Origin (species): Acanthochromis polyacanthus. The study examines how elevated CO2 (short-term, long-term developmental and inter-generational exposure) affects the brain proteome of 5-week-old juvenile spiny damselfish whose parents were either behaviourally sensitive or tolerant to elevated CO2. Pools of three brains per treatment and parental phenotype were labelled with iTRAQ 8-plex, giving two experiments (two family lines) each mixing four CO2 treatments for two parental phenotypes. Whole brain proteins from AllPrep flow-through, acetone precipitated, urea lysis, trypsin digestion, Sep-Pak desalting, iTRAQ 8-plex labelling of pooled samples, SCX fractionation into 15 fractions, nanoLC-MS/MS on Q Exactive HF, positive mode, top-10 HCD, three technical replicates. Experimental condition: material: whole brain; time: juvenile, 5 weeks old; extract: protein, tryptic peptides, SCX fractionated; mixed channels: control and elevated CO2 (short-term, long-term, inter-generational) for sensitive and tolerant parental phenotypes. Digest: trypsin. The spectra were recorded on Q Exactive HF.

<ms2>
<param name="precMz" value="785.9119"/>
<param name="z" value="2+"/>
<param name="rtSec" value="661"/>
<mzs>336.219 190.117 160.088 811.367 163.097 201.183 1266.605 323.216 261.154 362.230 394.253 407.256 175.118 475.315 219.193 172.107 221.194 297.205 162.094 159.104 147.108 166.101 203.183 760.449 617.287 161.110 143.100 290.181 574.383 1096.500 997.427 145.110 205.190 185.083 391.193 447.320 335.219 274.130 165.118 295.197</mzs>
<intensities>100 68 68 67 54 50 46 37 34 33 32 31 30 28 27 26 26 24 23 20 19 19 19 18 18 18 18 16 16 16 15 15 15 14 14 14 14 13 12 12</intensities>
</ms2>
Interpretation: [+304.2054]-GLVADGHPESER
Est. probability: 99%
PTMs: an iTRAQ 8-plex tag on the N-terminus | Precursor mass error: +2.5 ppm | Intensity explained: 24% | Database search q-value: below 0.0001 | Observed mass: 1569.809 Da | Order not shown by the fragments: A4-D5, G6-H7, P8-E9, S10-E11
Assignments: 175.118: y1; 362.230: b1; 391.193: y3; 447.320: a2; 475.315: b2; 574.383: b3; 617.287: y5; 760.449: b5; 811.367: y7; 997.427: y9; 1096.500: y10